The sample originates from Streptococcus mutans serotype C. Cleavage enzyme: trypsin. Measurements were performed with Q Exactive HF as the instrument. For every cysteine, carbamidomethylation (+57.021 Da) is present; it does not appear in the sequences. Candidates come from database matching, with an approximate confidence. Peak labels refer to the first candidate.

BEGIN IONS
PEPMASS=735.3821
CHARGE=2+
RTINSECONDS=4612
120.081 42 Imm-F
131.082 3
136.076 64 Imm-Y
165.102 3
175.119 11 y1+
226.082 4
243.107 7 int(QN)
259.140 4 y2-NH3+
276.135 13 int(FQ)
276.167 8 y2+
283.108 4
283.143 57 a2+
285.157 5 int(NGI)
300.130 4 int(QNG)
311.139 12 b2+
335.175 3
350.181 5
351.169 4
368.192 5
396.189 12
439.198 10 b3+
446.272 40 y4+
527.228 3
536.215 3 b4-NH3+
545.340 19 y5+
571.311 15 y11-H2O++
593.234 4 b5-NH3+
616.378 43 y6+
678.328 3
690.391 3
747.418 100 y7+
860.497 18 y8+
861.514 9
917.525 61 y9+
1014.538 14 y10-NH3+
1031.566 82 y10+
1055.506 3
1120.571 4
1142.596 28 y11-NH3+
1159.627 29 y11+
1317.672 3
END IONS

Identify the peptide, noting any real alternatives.
  YFQNGIMAVGLTR (0.99)